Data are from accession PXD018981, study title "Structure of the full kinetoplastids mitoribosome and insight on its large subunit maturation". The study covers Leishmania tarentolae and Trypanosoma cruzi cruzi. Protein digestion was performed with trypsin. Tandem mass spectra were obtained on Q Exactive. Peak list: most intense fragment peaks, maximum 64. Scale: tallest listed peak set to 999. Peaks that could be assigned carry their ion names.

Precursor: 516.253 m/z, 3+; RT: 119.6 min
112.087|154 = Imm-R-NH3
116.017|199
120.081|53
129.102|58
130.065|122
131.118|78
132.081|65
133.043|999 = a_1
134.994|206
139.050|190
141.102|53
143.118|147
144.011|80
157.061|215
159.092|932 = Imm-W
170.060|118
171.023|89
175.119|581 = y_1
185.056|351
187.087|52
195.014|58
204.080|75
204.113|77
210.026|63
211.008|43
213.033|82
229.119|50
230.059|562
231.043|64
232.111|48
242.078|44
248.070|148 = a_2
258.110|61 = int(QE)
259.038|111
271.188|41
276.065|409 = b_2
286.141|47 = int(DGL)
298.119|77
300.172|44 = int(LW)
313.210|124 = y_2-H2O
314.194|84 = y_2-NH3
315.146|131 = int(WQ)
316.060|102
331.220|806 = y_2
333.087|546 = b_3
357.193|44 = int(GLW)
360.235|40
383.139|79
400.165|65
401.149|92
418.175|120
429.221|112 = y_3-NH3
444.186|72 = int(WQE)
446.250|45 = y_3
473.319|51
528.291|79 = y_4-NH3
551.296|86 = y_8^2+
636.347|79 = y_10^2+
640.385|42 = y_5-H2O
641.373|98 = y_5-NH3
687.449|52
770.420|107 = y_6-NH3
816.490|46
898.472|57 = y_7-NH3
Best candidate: C[Carbamidomethyl]DGLWQELVDRR, probability 99%
Mods: carbamidomethylation on C1
Monoisotopic mass: 1545.7358 Da
Cleavages seen: 6 of 11
Protein match: Pentacotripeptide-repeat region of PRORP domain-containing protein (LtaPh_2904451, A0A640KL19)
Neutral mass: 1545.737 Da
Apparently also in the isolation window: LC[Carbamidomethyl]VEEVETILGRK/3 at m/z 515.95, with y_3 360.235, y_4 473.319, y_6 687.449, y_7 816.490